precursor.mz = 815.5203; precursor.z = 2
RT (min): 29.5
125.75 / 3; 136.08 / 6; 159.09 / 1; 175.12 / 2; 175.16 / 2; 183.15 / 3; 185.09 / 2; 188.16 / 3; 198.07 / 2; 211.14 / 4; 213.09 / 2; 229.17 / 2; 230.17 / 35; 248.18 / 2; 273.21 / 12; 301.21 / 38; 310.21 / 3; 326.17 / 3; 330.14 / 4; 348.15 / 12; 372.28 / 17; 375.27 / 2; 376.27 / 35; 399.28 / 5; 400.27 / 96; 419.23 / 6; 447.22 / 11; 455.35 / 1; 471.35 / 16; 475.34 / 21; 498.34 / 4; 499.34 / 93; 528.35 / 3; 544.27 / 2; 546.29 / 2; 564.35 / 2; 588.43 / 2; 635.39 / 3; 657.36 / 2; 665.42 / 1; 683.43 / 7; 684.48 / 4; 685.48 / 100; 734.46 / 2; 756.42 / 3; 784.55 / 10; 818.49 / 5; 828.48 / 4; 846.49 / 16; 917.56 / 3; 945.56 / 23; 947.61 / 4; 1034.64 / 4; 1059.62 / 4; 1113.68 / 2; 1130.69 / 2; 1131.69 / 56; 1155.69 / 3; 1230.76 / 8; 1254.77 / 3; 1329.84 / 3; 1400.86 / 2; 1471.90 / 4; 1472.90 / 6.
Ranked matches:
1. [TMT6plex]-AVVPSYVPIVK[TMT6plex] | confident
Modified residues: a TMT 6/10/11-plex tag on the N-terminus and a TMT 6/10/11-plex tag on K11 | Monoisotopic mass: 1629.0271 Da | Precursor error: -0.7 ppm | Backbone bonds with an ion: 10 of 10 | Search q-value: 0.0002 | Protein: Oxygen-dependent coproporphyrinogen-III oxidase, mitochondrial (CPOX, A0A8V0XKY4) | Residues: 310-320 | Organism: Gallus gallus
Explained peaks:
- 136.08: immonium Y
- 183.15: internal PI-28
- 185.09: internal PS
- 211.14: internal PI
- 230.17: whole tag
- 273.21: a1
- 301.21: b1
- 310.21: internal VPI
- 330.14: internal PSY-18
- 348.15: internal PSY
- 372.28: a2
- 376.27: y1
- 400.27: b2
- 447.22: internal VPSY
- 471.35: a3
- 475.34: y2
- 499.34: b3
- 544.27: internal PSYVP
- 588.43: y3
- 657.36: internal PSYVPI
- 665.42: y10^2
- 683.43: b5
- 685.48: y4
- 784.55: y5
- 818.49: a6
- 828.48: b6-18
- 846.49: b6
- 917.56: a7
- 945.56: b7
- 947.61: y6
- 1034.64: y7
- 1113.68: y8-18
- 1131.69: y8
- 1155.69: b9
- 1230.76: y9
- 1254.77: b10
- 1329.84: y10

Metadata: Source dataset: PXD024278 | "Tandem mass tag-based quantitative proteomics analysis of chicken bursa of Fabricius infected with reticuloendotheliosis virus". Material from Gallus gallus was analysed. The sample: strain: specific-pathogen-free chicken; material: bursa of Fabricius; fraction: 5. The peptides result from digestion with trypsin. The fragmentation method was HCD, and the measurements were made on Q Exactive Plus.